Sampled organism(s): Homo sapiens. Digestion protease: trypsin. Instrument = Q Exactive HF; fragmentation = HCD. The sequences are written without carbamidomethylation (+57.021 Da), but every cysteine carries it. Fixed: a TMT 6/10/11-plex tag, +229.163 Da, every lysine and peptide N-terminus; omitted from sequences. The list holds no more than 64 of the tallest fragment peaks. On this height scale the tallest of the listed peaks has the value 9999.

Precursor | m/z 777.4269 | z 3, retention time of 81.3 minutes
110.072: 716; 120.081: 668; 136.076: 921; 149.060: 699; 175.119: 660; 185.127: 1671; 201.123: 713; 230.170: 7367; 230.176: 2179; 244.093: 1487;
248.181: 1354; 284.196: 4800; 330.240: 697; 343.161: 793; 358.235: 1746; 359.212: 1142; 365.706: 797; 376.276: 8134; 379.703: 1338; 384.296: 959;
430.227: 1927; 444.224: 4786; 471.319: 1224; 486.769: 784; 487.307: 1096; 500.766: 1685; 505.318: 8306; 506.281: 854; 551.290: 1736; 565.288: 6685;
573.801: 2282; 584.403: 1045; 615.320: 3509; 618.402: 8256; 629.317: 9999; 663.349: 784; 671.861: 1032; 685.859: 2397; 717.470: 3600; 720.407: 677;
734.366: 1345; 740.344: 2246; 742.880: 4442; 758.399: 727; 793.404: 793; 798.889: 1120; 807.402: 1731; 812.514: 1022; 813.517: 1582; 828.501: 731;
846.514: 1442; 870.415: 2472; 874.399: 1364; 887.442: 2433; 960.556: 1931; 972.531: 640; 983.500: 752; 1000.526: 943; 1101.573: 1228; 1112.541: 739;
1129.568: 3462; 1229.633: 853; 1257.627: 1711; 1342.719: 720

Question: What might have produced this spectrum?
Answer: NREEEIEQLNEVIEK
Estimated probability: 99%
Lower-ranked matches: n/a

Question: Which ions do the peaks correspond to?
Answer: tag ion = 230.170, internal-NE = 244.093, internal-NEV = 343.161, y1 = 376.276, b4++ = 379.703, b5++ = 444.224, y2-H2O = 487.307, b6++ = 500.766, y2 = 505.318, b7++ = 565.288, y3 = 618.402, b8++ = 629.317, b9++ = 685.859, y4 = 717.470, b10-NH3++ = 734.366, b10++ = 742.880, b4 = 758.399, b11-NH3++ = 798.889, b11++ = 807.402, y5-H2O = 828.501, y5 = 846.514, b5-NH3 = 870.415, b5 = 887.442, y6 = 960.556, a6 = 972.531, b6-NH3 = 983.500, b6 = 1000.526, a7 = 1101.573, b7-NH3 = 1112.541, b7 = 1129.568, a8 = 1229.633, b8 = 1257.627

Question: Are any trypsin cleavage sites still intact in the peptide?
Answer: The missed-cleavage count is 1, with no cut after R2.